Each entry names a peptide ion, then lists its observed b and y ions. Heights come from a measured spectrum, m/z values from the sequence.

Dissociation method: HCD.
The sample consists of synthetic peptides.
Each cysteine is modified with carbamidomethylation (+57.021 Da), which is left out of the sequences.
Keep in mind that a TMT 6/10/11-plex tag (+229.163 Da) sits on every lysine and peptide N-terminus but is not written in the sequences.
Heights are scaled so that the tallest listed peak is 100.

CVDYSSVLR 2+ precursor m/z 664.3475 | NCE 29
(175.119,100%) (y1); (288.203,6%) (y2); (387.271,4%) (y3); (474.303,6%) (y4); (561.336,11%) (y5)
(604.296,33%) (b3); (724.399,12%) (y6); (767.360,20%) (b4); (839.426,8%) (y7); (854.392,20%) (b5)
(938.494,17%) (y8); (941.424,57%) (b6); (1040.492,69%) (b7); (1153.576,59%) (b8)

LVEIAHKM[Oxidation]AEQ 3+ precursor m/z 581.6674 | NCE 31
(147.076,58%) (y1); (276.119,13%) (y2); (343.254,16%) (b1); (442.323,11%) (b2); (446.776,50%) (b6^2)
(494.192,11%) (y4); (494.758,58%) (y6^2); (530.276,16%) (y7^2); (571.365,92%) (b3); (586.818,21%) (y8^2)
(625.405,87%) (b7^2); (684.449,61%) (b4); (698.923,13%) (b8^2); (700.874,11%) (y10^2); (734.442,18%) (b9^2)
(755.486,100%) (b5); (798.963,32%) (b10^2); (851.449,32%) (y5); (988.508,13%) (y6)

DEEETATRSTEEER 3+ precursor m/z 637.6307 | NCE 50
(175.119,100%) (y1); (304.162,53%) (y2); (345.197,45%) (b1); (433.204,14%) (y3); (474.240,48%) (b2)
(562.247,6%) (y4); (581.283,2%) (b8^2); (603.282,54%) (b3); (663.294,8%) (y5); (732.325,38%) (b4)
(750.326,15%) (y6); (833.373,13%) (b5); (904.410,6%) (b6); (906.428,2%) (y7); (1005.457,5%) (b7)
(1007.475,1%) (y8); (1248.591,1%) (b9)

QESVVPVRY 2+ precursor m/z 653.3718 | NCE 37
(182.081,2%) (y1); (338.182,6%) (y2); (358.229,25%) (b1); (437.251,1%) (y3); (487.271,25%) (b2)
(534.303,25%) (y4); (562.835,23%) (b8^2); (574.303,42%) (b3); (633.372,10%) (y5); (673.372,93%) (b4)
(732.440,7%) (y6); (772.440,100%) (b5); (819.472,31%) (y7); (869.493,3%) (b6); (948.515,27%) (y8)
(968.561,13%) (b7)

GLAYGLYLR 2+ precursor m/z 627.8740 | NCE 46
(175.119,79%) (y1); (287.192,42%) (b1); (288.203,12%) (y2); (400.276,41%) (b2); (451.266,7%) (y3)
(471.313,55%) (b3); (621.372,6%) (y5); (634.376,34%) (b4); (691.398,100%) (b5); (784.435,5%) (y6)
(804.482,19%) (b6); (855.472,5%) (y7); (967.545,3%) (b7)

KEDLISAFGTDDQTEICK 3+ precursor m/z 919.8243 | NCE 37
(358.739,4%) (b2^2); (376.276,58%) (y1); (416.252,100%) (b3^2); (472.794,36%) (b4^2); (529.337,38%) (b5^2)
(536.306,62%) (y2); (572.853,58%) (b6^2); (587.428,4%) (b1); (608.371,47%) (b7^2); (649.390,34%) (y3)
(681.905,13%) (b8^2); (710.416,17%) (b9^2); (716.471,4%) (b2); (760.940,6%) (b10^2); (778.433,30%) (y4)
(818.453,13%) (b11^2); (831.498,30%) (b3); (875.967,19%) (b12^2); (879.481,30%) (y5); (939.996,6%) (b13^2)
(944.582,15%) (b4); (990.520,17%) (b14^2); (1007.539,11%) (y6); (1057.666,15%) (b5); (1122.566,11%) (y7)
(1144.698,8%) (b6); (1215.735,11%) (b7); (1237.593,8%) (y8); (1338.641,4%) (y9); (1362.803,4%) (b8)
(1395.662,11%) (y10)

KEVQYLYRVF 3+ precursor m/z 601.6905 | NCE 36
(166.086,14%) (y1); (265.155,7%) (y2); (294.218,10%) (b1^2); (358.739,66%) (b2^2); (408.273,26%) (b3^2)
(421.256,6%) (y3); (472.302,83%) (b4^2); (553.834,100%) (b5^2); (584.319,17%) (y4); (587.428,4%) (b1)
(610.376,96%) (b6^2); (691.908,36%) (b7^2); (697.403,23%) (y5); (716.471,6%) (b2); (769.958,2%) (b8^2)
(860.466,36%) (y6); (943.598,6%) (b4); (988.525,37%) (y7); (1087.594,23%) (y8); (1106.661,4%) (b5)
(1216.636,18%) (y9); (1219.745,3%) (b6)

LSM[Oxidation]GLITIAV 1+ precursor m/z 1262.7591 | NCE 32
(343.254,51%) (b1); (430.286,39%) (b2); (577.322,19%) (b3); (634.343,25%) (b4); (747.427,100%) (b5)
(860.511,95%) (b6); (961.559,88%) (b7); (1074.643,48%) (b8); (1145.680,33%) (b9)

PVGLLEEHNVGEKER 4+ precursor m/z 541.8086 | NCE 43
(175.119,26%) (y1); (304.162,3%) (y2); (327.223,2%) (b1); (331.213,6%) (y3^2); (395.735,2%) (y4^2)
(399.889,10%) (y8^3); (424.245,14%) (y5^2); (426.291,20%) (b2); (473.780,21%) (y6^2); (483.313,100%) (b3)
(530.801,47%) (y7^2); (552.816,4%) (b8^2); (596.397,68%) (b4); (599.331,29%) (y8^2); (609.838,2%) (b9^2)
(661.419,3%) (y3); (663.852,15%) (y9^2); (709.481,20%) (b5); (728.373,12%) (y10^2); (784.915,5%) (y11^2)
(838.524,16%) (b6); (841.457,2%) (y12^2); (847.484,8%) (y5); (869.968,2%) (y13^2); (946.552,3%) (y6)
(967.566,7%) (b7); (1060.595,4%) (y7)